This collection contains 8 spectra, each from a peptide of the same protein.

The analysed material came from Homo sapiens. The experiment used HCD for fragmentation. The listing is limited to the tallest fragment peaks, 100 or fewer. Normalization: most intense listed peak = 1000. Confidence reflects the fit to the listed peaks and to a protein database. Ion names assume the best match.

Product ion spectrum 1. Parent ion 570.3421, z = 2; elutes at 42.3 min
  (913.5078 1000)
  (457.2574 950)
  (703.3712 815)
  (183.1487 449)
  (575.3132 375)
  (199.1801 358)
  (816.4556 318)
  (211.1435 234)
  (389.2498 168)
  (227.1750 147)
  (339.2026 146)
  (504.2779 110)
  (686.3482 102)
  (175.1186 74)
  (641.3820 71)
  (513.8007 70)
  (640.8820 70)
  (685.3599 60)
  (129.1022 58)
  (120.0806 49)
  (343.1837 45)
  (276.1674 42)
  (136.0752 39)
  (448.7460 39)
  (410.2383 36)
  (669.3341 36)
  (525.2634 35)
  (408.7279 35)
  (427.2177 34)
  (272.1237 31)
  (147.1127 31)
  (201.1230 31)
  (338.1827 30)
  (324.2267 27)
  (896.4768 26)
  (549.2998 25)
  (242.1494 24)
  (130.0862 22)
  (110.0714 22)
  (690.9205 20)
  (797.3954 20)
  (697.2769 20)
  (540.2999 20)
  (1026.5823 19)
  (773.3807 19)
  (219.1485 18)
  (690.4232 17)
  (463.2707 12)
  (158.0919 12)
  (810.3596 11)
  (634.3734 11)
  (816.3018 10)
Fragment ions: 158.0919: y1-NH3; 175.1186: y1; 183.1487: int LP-CO; 199.1801: a2; 211.1435: int LP; 227.1750: b2; 242.1494: int LQ; 276.1674: y2; 324.2267: b3; 339.2026: int PLQ; 343.1837: y6-H2O^2+; 389.2498: y3; 408.7279: y7^2+; 410.2383: int PLQA; 448.7460: y8-NH3^2+; 457.2574: y8^2+; 504.2779: y4; 513.8007: y9^2+; 525.2634: int PLQAN[Deamidated]; 575.3132: y5; 685.3599: y6-H2O; 686.3482: y6-NH3; 703.3712: y6; 816.4556: y7; 896.4768: y8-NH3; 913.5078: y8; 1026.5823: y9
Interpretation: ILPLQAN[Deamidated]LTR (confidence 99%)

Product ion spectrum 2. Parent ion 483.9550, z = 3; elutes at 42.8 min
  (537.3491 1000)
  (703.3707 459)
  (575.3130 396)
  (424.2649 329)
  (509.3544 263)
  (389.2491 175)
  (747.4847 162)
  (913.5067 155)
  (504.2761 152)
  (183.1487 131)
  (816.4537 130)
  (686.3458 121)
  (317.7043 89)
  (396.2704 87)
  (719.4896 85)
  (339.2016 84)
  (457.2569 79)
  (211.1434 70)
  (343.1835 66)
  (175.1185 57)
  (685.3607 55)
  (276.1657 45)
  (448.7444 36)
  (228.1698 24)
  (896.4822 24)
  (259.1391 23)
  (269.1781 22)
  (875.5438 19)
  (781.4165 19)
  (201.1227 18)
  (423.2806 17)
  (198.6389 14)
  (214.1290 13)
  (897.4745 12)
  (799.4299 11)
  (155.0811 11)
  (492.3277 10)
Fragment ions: 155.0811: int GP; 175.1185: y1; 183.1487: int PI-CO; 211.1434: int PI; 214.1290: b2; 259.1391: y2-NH3; 269.1781: b5^2+; 276.1657: y2; 317.7043: b6^2+; 339.2016: int PLQ; 343.1835: y6-H2O^2+; 389.2491: y3; 396.2704: a4; 424.2649: b4; 448.7444: y8-NH3^2+; 457.2569: y8^2+; 504.2761: y4; 509.3544: a5; 537.3491: b5; 575.3130: y5; 685.3607: y6-H2O; 686.3458: y6-NH3; 703.3707: y6; 719.4896: a7; 747.4847: b7; 799.4299: y7-NH3; 816.4537: y7; 875.5438: b8; 896.4822: y8-NH3; 913.5067: y8
Interpretation: RGPILPLQAN[Deamidated]LTR (confidence 99%)

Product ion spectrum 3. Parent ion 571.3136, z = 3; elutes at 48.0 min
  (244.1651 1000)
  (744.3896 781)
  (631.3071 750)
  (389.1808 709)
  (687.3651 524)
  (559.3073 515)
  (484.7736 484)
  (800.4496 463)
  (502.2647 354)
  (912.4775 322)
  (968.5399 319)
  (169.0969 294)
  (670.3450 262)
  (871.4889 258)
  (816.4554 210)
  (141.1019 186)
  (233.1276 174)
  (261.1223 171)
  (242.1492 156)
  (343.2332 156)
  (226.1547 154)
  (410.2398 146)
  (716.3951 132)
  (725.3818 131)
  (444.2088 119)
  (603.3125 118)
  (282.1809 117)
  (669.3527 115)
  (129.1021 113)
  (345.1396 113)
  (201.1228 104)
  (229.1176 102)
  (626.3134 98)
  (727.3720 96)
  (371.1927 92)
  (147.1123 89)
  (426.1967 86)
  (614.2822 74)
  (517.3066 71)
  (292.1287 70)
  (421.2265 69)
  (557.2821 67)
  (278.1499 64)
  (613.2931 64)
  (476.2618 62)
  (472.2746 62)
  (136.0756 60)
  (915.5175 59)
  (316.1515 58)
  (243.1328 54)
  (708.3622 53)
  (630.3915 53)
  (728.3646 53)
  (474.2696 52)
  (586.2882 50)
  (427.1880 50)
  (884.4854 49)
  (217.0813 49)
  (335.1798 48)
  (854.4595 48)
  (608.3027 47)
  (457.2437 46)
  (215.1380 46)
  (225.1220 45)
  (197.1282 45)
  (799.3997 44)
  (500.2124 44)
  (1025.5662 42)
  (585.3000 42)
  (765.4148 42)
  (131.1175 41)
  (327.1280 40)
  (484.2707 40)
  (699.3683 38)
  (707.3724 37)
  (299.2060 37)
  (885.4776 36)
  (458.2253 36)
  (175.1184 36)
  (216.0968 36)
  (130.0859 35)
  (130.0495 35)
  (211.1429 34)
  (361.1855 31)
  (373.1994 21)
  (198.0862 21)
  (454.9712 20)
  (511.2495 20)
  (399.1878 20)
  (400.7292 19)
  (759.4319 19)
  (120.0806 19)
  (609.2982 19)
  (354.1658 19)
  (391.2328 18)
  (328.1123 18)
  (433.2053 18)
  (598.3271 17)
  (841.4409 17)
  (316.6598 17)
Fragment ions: 129.1021: y1-H2O; 130.0859: y1-NH3; 136.0756: immonium Y; 141.1019: int PA-CO; 147.1123: y1; 169.0969: int PA; 197.1282: int VP; 198.0862: int QS-H2O; 201.1228: int EV-CO; 211.1429: int LP; 215.1380: int LE-CO; 216.0968: int QS; 217.0813: int SE; 225.1220: int LE-H2O; 226.1547: y2-H2O; 229.1176: int EV; 233.1276: a2; 242.1492: int QL; 243.1328: int LE; 244.1651: y2; 261.1223: b2; 282.1809: int LPA; 292.1287: int YQ; 316.1515: int SEV; 327.1280: int QSE-H2O; 335.1798: y6-H2O^2+; 343.2332: y3; 345.1396: int QSE; 361.1855: a3; 371.1927: int QLE; 389.1808: b3; 400.7292: y7^2+; 410.2398: int PALQ; 444.2088: int QSEV; 458.2253: int LQSE; 472.2746: y4; 474.2696: a4; 476.2618: y9-NH3^2+; 484.7736: y9^2+; 502.2647: b4; 559.3073: y5; 603.3125: a5; 613.2931: b5-H2O; 614.2822: b5-NH3; 626.3134: int PALQSE; 631.3071: b5; 669.3527: y6-H2O; 670.3450: y6-NH3; 687.3651: y6; 716.3951: a6; 744.3896: b6; 800.4496: y7; 841.4409: b7; 854.4595: y8-NH3; 871.4889: y8; 884.4854: a8; 912.4775: b8; 968.5399: y9; 1025.5662: b9
Interpretation: PYQLELPALQSEVPK (confidence 99%)

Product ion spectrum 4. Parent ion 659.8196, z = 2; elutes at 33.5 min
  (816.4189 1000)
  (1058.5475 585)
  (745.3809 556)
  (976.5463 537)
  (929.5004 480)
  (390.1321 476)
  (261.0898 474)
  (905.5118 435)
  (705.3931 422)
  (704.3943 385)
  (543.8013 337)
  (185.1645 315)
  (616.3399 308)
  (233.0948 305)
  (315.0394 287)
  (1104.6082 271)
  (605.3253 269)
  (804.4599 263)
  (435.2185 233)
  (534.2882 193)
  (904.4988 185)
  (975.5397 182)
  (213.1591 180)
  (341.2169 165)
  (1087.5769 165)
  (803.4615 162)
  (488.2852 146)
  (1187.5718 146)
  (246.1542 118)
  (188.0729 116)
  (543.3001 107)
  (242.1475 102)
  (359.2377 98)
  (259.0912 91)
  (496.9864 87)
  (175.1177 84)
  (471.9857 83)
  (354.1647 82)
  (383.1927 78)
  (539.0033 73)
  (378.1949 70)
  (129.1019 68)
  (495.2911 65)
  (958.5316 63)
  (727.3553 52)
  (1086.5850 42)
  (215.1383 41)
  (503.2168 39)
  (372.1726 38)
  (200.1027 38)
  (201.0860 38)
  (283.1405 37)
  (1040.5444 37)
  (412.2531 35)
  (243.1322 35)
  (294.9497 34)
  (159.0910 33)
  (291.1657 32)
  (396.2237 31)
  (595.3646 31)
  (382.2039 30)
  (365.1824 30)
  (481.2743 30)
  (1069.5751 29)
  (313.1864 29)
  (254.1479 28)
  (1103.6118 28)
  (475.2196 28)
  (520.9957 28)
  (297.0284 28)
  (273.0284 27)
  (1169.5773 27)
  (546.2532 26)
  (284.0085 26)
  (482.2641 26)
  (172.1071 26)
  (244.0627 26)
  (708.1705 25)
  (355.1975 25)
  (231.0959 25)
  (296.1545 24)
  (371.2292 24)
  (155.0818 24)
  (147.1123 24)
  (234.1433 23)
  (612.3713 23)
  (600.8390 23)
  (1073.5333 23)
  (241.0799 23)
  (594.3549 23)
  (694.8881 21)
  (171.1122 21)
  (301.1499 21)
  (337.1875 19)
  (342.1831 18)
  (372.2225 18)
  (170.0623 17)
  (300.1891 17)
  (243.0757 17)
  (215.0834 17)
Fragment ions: 175.1177: y1; 233.0948: a2; 243.0757: b2-H2O; 246.1542: y2; 261.0898: b2; 354.1647: int EEL-H2O; 359.2377: y3; 372.1726: int EEL; 390.1321: b3; 475.2196: a4; 488.2852: y4; 503.2168: b4; 616.3399: y5; 745.3809: y6; 816.4189: y7; 929.5004: y8; 1040.5444: y9-H2O; 1058.5475: y9; 1169.5773: y10-H2O; 1187.5718: y10
Interpretation: MEELAEQEIAR (confidence 99%)

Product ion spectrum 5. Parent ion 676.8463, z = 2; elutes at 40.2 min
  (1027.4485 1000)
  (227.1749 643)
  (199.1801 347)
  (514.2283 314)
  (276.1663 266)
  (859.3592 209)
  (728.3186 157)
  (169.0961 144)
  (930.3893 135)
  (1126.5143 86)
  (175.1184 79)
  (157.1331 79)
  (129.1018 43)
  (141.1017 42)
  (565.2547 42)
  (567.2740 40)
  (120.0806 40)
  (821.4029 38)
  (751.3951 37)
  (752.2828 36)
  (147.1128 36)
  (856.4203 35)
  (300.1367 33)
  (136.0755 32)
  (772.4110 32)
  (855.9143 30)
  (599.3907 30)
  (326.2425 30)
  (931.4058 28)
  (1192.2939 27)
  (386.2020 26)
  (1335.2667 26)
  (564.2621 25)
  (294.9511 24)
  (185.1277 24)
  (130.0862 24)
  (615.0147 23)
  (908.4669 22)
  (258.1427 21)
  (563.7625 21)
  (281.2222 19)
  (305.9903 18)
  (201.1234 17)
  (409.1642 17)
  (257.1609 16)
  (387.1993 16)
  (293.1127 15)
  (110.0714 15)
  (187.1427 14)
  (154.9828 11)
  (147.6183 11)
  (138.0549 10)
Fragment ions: 136.0755: immonium Y; 141.1017: int PA-CO; 169.0961: int PA; 175.1184: y1; 199.1801: a2; 227.1749: b2; 276.1663: y2; 300.1367: int PAM; 326.2425: b3; 514.2283: y9^2+; 563.7625: y10^2+; 564.2621: y10^2+ M+1; 565.2547: y5; 728.3186: y6; 859.3592: y7; 930.3893: y8; 1027.4485: y9; 1126.5143: y10
Interpretation: LLVPAMYSSDTR (confidence 99%)

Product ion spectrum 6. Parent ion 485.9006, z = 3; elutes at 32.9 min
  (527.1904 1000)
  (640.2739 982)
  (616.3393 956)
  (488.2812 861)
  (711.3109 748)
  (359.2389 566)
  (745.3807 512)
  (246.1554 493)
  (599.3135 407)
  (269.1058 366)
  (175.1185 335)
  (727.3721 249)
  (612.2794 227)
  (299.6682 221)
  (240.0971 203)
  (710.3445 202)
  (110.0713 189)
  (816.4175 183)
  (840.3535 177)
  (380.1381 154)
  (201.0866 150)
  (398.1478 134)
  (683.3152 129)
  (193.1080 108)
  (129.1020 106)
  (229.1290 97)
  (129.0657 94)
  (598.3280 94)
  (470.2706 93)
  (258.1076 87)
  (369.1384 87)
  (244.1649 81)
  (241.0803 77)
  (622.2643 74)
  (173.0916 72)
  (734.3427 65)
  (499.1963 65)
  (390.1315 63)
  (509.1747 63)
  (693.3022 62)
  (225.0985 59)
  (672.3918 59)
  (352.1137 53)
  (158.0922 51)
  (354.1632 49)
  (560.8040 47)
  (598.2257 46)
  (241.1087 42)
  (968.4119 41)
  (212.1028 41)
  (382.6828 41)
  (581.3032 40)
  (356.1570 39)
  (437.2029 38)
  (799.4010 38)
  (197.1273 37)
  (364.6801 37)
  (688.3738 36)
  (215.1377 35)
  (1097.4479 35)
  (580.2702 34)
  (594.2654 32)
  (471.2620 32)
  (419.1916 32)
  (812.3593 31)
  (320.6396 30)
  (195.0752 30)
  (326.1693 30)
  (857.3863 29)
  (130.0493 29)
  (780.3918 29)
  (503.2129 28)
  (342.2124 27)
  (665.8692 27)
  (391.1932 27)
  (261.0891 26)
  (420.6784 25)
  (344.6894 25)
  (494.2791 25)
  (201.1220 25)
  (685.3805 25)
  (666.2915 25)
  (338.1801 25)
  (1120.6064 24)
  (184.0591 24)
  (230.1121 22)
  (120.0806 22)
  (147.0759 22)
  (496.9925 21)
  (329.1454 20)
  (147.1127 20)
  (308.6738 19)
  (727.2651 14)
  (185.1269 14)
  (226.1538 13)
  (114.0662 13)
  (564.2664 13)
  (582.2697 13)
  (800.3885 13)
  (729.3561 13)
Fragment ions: 110.0713: immonium H; 158.0922: y1-NH3; 173.0916: int AE-CO; 175.1185: y1; 185.1269: int LA; 201.0866: int AE; 229.1290: y2-NH3; 230.1121: int EQ-CO; 240.0971: int EQ-H2O; 241.1087: a2; 246.1554: y2; 258.1076: int EQ; 261.0891: int ME; 269.1058: b2; 299.6682: y5-H2O^2+; 308.6738: y5^2+; 320.6396: b5^2+; 329.1454: int AEQ; 342.2124: y3-NH3; 356.1570: b6^2+; 359.2389: y3; 364.6801: y6-NH3^2+; 380.1381: b3-H2O; 390.1315: int MEE; 398.1478: b3; 420.6784: b7^2+; 470.2706: y4-H2O; 488.2812: y4; 499.1963: a4; 503.2129: int MEEL; 509.1747: b4-H2O; 527.1904: b4; 598.3280: y5-H2O; 599.3135: y5-NH3; 612.2794: a5; 616.3393: y5; 622.2643: b5-H2O; 640.2739: b5; 683.3152: a6; 693.3022: b6-H2O; 711.3109: b6; 727.3721: y6-H2O; 745.3807: y6; 812.3593: a7; 816.4175: y7; 840.3535: b7; 968.4119: b8; 1097.4479: b9
Interpretation: HMEELAEQEIAR (confidence 99%)

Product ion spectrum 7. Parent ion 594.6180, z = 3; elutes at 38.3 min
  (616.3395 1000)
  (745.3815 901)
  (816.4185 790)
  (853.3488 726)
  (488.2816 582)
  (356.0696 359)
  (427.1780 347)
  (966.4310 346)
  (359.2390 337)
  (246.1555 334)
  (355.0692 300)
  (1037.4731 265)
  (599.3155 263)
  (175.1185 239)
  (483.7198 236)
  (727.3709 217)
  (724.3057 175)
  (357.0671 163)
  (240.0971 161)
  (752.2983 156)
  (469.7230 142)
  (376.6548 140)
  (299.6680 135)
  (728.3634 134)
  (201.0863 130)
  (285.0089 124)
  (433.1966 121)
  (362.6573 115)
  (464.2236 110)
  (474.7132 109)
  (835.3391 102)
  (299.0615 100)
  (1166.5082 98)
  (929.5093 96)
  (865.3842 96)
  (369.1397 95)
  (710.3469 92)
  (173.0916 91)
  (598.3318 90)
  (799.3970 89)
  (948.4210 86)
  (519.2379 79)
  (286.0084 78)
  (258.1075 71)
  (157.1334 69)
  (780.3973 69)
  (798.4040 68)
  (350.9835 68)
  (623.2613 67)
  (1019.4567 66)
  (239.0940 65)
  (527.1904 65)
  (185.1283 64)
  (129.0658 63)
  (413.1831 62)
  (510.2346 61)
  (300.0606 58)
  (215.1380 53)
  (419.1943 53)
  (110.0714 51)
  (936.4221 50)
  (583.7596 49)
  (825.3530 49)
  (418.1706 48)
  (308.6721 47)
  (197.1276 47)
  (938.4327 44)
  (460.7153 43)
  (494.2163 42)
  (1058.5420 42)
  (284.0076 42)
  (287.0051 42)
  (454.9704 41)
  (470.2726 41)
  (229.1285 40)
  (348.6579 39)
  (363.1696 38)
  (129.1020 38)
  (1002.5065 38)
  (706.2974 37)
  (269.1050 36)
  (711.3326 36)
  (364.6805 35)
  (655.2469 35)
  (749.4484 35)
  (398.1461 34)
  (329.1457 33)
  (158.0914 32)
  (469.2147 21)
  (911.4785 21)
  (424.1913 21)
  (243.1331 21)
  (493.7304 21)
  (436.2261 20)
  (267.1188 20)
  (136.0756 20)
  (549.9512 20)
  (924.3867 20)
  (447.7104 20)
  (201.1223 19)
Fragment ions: 110.0714: immonium H; 157.1334: int LA-CO; 158.0914: y1-NH3; 173.0916: int AE-CO; 175.1185: y1; 185.1283: int LA; 201.0863: int AE; 215.1380: int EL-CO; 229.1285: y2-NH3; 240.0971: int EQ-H2O; 243.1331: int EL; 246.1555: y2; 258.1075: int EQ; 269.1050: int HM; 299.6680: y5-H2O^2+; 308.6721: y5^2+; 329.1457: int AEQ; 359.2390: y3; 362.6573: b6^2+; 364.6805: y6-NH3^2+; 398.1461: int HME; 418.1706: b7-H2O^2+; 427.1780: b7^2+; 436.2261: a4; 464.2236: b4; 470.2726: y4-H2O; 474.7132: b8-H2O^2+; 483.7198: b8^2+; 488.2816: y4; 494.2163: int PQHM; 510.2346: b9-H2O^2+; 519.2379: b9^2+; 527.1904: int HMEE; 583.7596: b10^2+; 598.3318: y5-H2O; 599.3155: y5-NH3; 616.3395: y5; 623.2613: int PQHME; 706.2974: b6-H2O; 724.3057: b6; 727.3709: y6-H2O; 745.3815: y6; 752.2983: int PQHMEE; 798.4040: y7-H2O; 799.3970: y7-NH3; 816.4185: y7; 825.3530: a7; 835.3391: b7-H2O; 853.3488: b7; 929.5093: y8; 938.4327: a8; 948.4210: b8-H2O; 966.4310: b8; 1019.4567: b9-H2O; 1037.4731: b9; 1058.5420: y9; 1166.5082: b10
Interpretation: TPQHMEELAEQEIAR (confidence 99%)

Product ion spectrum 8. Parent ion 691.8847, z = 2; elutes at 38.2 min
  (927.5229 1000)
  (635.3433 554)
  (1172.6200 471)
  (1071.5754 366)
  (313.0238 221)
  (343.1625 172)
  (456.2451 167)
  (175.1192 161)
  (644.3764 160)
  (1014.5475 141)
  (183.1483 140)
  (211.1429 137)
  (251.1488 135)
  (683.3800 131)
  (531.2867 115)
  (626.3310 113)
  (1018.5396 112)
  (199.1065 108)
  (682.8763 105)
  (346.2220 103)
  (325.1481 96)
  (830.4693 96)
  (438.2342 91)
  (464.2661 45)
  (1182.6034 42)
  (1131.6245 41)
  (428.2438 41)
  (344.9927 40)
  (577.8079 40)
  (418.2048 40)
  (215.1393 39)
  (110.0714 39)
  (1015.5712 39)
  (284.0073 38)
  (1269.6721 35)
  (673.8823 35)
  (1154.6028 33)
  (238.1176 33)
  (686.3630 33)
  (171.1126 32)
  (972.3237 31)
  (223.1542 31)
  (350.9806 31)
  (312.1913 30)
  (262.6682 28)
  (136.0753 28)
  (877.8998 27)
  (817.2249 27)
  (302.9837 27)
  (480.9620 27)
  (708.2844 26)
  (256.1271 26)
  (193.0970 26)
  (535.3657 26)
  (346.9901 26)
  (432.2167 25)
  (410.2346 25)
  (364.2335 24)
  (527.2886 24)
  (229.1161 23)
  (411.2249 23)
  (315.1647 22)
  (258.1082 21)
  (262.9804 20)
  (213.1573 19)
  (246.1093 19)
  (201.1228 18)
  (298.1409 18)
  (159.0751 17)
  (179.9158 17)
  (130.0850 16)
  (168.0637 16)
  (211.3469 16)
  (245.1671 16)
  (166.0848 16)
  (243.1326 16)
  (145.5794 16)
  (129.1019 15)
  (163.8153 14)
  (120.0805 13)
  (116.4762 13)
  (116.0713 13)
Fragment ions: 159.0751: int TG; 171.1126: int PT-CO; 175.1192: y1; 183.1483: a2; 199.1065: int PT; 211.1429: b2; 213.1573: int VI; 238.1176: int PTG-H2O; 246.1093: int TGS; 256.1271: int PTG; 312.1913: b3; 343.1625: int PTGS; 418.2048: y3; 438.2342: b5-H2O; 456.2451: b5; 464.2661: y8^2+; 527.2886: y10-H2O^2+; 531.2867: y4; 577.8079: y11-H2O^2+; 626.3310: y12-H2O^2+; 635.3433: y12^2+; 644.3764: y5; 682.8763: precursor-H2O^2+; 683.3800: precursor-NH3^2+; 830.4693: y7; 927.5229: y8; 1014.5475: y9; 1071.5754: y10; 1154.6028: y11-H2O; 1172.6200: y11; 1269.6721: y12
Interpretation: LPTGSPSVILQDR (confidence 99%)

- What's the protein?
  Cyclic AMP-responsive element-binding protein 3 (CREB3, O43889).

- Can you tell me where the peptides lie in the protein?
  TPQHMEELAEQEIAR (105-119), HMEELAEQEIAR (108-119), MEELAEQEIAR (109-119), LLVPAMYSSDTR (241-252), PYQLELPALQSEVPK (274-288), RGPILPLQANLTR (339-351), ILPLQANLTR (342-351), LPTGSPSVILQDR (356-368).

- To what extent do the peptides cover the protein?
  The covered part amounts to 68 of 371 residues (18%).